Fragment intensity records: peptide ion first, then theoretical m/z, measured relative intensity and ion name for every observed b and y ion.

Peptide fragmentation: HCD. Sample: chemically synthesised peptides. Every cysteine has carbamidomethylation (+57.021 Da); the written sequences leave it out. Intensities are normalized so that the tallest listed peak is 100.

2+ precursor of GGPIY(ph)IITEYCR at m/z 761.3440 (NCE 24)
175.1190:5 [y1]
212.1030:4 [b3]
325.1870:13 [b4]
335.1496:4 [y2]
498.2129:25 [y3]
568.2167:28 [b5]
627.2555:23 [y4]
681.3008:24 [b6]
704.3226:100 [y10^2]
728.3032:49 [y5]
794.3848:19 [b7]
841.3873:28 [y6]
895.4325:5 [b8]
954.4713:36 [y7]
1024.4751:4 [b9]
1197.5010:41 [y8]

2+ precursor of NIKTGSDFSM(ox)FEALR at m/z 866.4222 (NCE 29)
175.1190:9 [y1]
228.1343:28 [b2]
288.2030:3 [y2]
356.2292:12 [b3]
359.2401:12 [y3]
457.2769:26 [b4]
488.2827:5 [y4]
514.2984:5 [b5]
601.3304:5 [b6]
635.3511:2 [y5]
638.2874:1 [y11^2]
716.3574:9 [b7]
752.8586:100 [y13^2]
782.3865:8 [y6]
809.4007:12 [y14^2]
863.4258:2 [b8]
869.4186:11 [y7]
1016.4870:20 [y8]
1131.5139:10 [y9]
1218.5459:11 [y10]
1275.5674:41 [y11]
1376.6151:68 [y12]
1504.7101:13 [y13]

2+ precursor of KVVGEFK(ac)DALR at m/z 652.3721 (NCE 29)
175.1190:8 [y1]
228.1707:15 [b2]
288.2030:2 [y2]
327.2391:13 [b3]
359.2401:18 [y3]
384.2605:2 [b4]
396.2242:2 [y6^2]
474.2671:6 [y4]
513.3031:5 [b5]
538.7904:9 [y9^2]
588.3246:2 [y10^2]
644.3726:14 [y5]
660.3715:2 [b6]
791.4410:19 [y6]
830.4771:2 [b7]
920.4836:9 [y7]
945.5040:8 [b8]
977.5051:64 [y8]
1016.5411:2 [b9]
1076.5735:100 [y9]
1129.6252:3 [b10]
1175.6418:30 [y10]

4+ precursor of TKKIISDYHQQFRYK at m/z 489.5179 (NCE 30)
147.1128:10 [y1]
230.1499:19 [b2]
236.1681:2 [b4^2]
292.7101:9 [b5^2]
310.1761:4 [y2]
336.1788:8 [y7^3]
336.2262:3 [b6^2]
358.2449:7 [b3]
362.8696:1 [b9^3]
390.5332:32 [y8^3]
393.7396:8 [b7^2]
405.5558:3 [b10^3]
435.2350:12 [y6^2]
457.8862:7 [y10^3]
466.2773:6 [y3]
471.3289:17 [b4]
495.5809:2 [y11^3]
503.7645:30 [y7^2]
533.2756:4 [y12^3]
543.8007:8 [b9^2]
549.2985:2 [b13^3]
575.9739:32 [y13^3]
584.4130:3 [b5]
585.2961:44 [y8^2]
603.6530:2 [b14^3]
607.8300:2 [b10^2]
613.3456:14 [y4]
618.6722:16 [y14^3]
642.8096:23 [y9^2]
686.3256:100 [y10^2]
741.4042:16 [y5]
742.8677:34 [y11^2]
786.4720:5 [b7]
799.4097:17 [y12^2]
863.4572:2 [y13^2]
869.4628:12 [y6]
949.5353:2 [b8]
1006.5217:2 [y7]

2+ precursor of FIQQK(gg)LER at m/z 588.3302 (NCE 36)
175.1190:25 [y1]
261.1598:9 [b2]
304.1616:14 [y2]
389.2183:4 [b3]
417.2456:19 [y3]
659.3835:26 [y4]
787.4421:46 [y5]
915.5007:100 [y6]
1028.5847:8 [y7]

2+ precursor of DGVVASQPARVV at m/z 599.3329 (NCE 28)
118.0863:1 [y1]
173.0557:5 [b2]
217.1547:4 [y2]
272.1241:90 [b3]
371.1925:29 [b4]
373.2558:5 [y3]
378.7218:3 [y7^2]
414.2403:11 [y8^2]
442.2296:18 [b5]
444.2929:2 [y4]
463.7745:10 [y9^2]
491.2592:5 [b10^2]
529.2617:5 [b6]
540.7935:1 [b11^2]
541.3456:100 [y5]
657.3203:5 [b7]
669.4042:19 [y6]
756.4363:72 [y7]
827.4734:92 [y8]
926.5418:53 [y9]
981.5112:4 [b10]

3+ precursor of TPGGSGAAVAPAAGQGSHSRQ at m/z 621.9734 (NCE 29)
199.1077:14 [b2]
256.1292:5 [b3]
264.1379:4 [y4^2]
303.1775:3 [y2]
307.6539:3 [y5^2]
313.1506:6 [b4]
336.1646:7 [y6^2]
390.2096:11 [y3]
400.1827:8 [b5]
428.7047:15 [y8^2]
457.2041:1 [b6]
464.2232:18 [y9^2]
499.7418:3 [y10^2]
527.2685:8 [y4]
528.2413:6 [b7]
548.2681:100 [y11^2]
583.7867:37 [y12^2]
599.2784:21 [b8]
614.3005:7 [y5]
633.3209:12 [y13^2]
668.8395:11 [y14^2]
671.3220:24 [y6]
698.3468:18 [b9]
704.3580:4 [y15^2]
732.8688:8 [y16^2]
769.3839:22 [b10]
776.3848:3 [y17^2]
799.3806:7 [y7]
804.8955:4 [y18^2]
833.4062:13 [y19^2]
856.4020:20 [y8]
881.9326:1 [y20^2]
927.4391:11 [y9]
937.4738:3 [b12]
998.4763:7 [y10]
1008.5109:1 [b13]
1095.5291:28 [y11]
1166.5662:7 [y12]
1265.6345:1 [y13]

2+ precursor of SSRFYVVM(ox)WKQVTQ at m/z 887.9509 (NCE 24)
147.0764:14 [y1]
248.1241:21 [y2]
331.1725:6 [b3]
347.1925:6 [y3]
475.2511:21 [y4]
478.2408:4 [b4]
603.3461:14 [y5]
641.3042:10 [b5]
650.8290:6 [b10^2]
714.8583:49 [b11^2]
740.3726:28 [b6]
764.3925:100 [b12^2]
789.4254:15 [y6]
800.9189:9 [y12^2]
814.9163:70 [b13^2]
839.4410:42 [b7]
936.4608:12 [y7]
986.4764:27 [b8]
1035.5292:8 [y8]
1134.5975:2 [y9]
1172.5558:21 [b9]
1300.6506:30 [b10]
1428.7092:9 [b11]
1444.7294:2 [y11]
1527.7777:6 [b12]
1628.8253:2 [b13]

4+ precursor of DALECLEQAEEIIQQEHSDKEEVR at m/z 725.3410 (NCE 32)
175.1190:13 [y1]
187.0713:72 [b2]
274.1874:27 [y2]
300.1554:38 [b3]
403.2299:8 [y3]
429.1980:15 [b4]
431.7169:2 [y7^2]
499.9146:9 [y12^3]
500.2463:16 [y8^2]
532.2725:5 [y4]
537.6093:3 [y13^3]
564.7676:5 [y9^2]
580.6235:1 [y14^3]
589.2286:9 [b5]
623.6377:2 [y15^3]
628.7969:17 [y10^2]
647.3167:4 [y16^3]
660.3675:21 [y5]
690.0029:4 [y17^3]
692.8262:45 [y11^2]
702.3127:8 [b6]
733.0171:1 [y18^3]
749.3682:100 [y12^2]
770.7118:4 [y19^3]
775.3945:8 [y6]
805.9103:56 [y13^2]
824.0554:14 [y20^3]
831.3553:7 [b7]
862.4265:27 [y7]
870.4316:75 [y14^2]
934.9529:73 [y15^2]
959.4139:5 [b8]
970.4714:97 [y16^2]
999.4854:19 [y8]
1030.4509:7 [b9]
1034.5007:47 [y17^2]
1099.0220:52 [y18^2]
1128.5280:12 [y9]
1155.5641:22 [y19^2]
1235.5793:3 [y20^2]
1256.5865:12 [y10]
1288.5361:2 [b11]
1384.6451:10 [y11]
1497.7292:5 [y12]

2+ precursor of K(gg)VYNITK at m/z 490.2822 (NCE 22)
147.1128:21 [y1]
248.1605:27 [y2]
342.2136:37 [b2]
361.2445:6 [y3]
417.2294:3 [b6^2]
475.2875:17 [y4]
505.2769:9 [b3]
619.3198:6 [b4]
638.3508:100 [y5]
732.4039:22 [b5]
737.4192:12 [y6]
833.4516:18 [b6]

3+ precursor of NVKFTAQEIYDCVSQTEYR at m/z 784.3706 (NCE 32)
175.1190:12 [y1]
214.1186:11 [b2]
331.1870:1 [b6^2]
338.1823:25 [y2]
342.2136:3 [b3]
392.1852:4 [y6^2]
395.2163:6 [b7^2]
459.7376:11 [b8^2]
467.2249:10 [y3]
489.2820:6 [b4]
516.2797:2 [b9^2]
568.2725:24 [y4]
590.3297:7 [b5]
661.3668:11 [b6]
696.3311:15 [y5]
783.3632:100 [y6]
789.4254:12 [b7]
882.4316:29 [y7]
918.4680:40 [b8]
1031.5520:16 [b9]
1042.4623:33 [y8]
1157.4891:44 [y9]
1194.6154:3 [b10]
1309.6423:3 [b11]
1320.5525:38 [y10]
1433.6366:4 [y11]
1562.6792:1 [y12]

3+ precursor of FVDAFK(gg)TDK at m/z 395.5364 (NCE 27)
147.1128:30 [y1]
247.1441:60 [b2]
262.1397:31 [y2]
303.1663:4 [y4^2]
362.1711:36 [b3]
363.1874:100 [y3]
376.7005:34 [y5^2]
412.2191:12 [y6^2]
433.2082:20 [b4]
469.7325:12 [y7^2]
580.2766:5 [b5]
605.3253:61 [y4]
752.3937:51 [y5]
823.4308:18 [y6]
923.4622:2 [b7]
938.4578:16 [y7]